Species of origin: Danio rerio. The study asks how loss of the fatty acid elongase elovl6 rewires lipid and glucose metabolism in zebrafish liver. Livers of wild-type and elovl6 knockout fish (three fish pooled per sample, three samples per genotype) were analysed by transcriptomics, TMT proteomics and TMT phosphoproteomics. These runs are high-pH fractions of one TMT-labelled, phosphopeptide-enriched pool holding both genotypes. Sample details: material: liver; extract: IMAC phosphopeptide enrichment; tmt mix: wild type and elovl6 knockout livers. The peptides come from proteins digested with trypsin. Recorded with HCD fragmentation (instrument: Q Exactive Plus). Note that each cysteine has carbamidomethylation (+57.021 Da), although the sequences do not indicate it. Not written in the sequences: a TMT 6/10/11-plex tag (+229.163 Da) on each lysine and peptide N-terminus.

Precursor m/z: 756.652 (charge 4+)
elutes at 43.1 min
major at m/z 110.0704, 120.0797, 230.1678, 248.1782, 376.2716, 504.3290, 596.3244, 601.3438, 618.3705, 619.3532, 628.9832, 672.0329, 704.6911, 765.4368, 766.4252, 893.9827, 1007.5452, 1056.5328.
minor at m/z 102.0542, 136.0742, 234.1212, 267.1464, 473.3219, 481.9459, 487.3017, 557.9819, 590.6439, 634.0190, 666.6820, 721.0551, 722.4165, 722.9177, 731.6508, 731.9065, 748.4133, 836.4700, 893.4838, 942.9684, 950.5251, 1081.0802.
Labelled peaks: 376.27 y1 +K, 504.33 y2 +Q, 618.37 y3 +N, 765.44 y4 +F, 590.64 b9^3, 942.97 b10^2 +D, 628.98 b10^3, 666.68 b11^3 +L, 1056.53 b12^2 +N, 704.69 b12^3, 487.30 y2-NH3, 601.34 y3-NH3, 748.41 y4-NH3, 722.42 b7-H3PO4^2, 836.47 b9-H3PO4^2, 893.98 b10-H3PO4^2, 950.53 b11-H3PO4^2, 1007.55 b12-H3PO4^2, 1081.08 b13-H3PO4^2, 102.05 immonium E, 120.08 immonium F, 230.17 cleaved tag, 722.92 b7-H3PO4^2 isotope
Proposed peptides: {"KKEAS(ph)DDLDDLNFFNQK": "99%"}
Mods: phosphorylation on S5
Monoisotopic mass: 3022.5824 Da
Cleavages seen: 8 of 16
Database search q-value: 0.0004
Protein: Eukaryotic translation initiation factor 2 subunit 2 (eif2s2, Q6NY78)
Order not shown by the fragments: K1-D9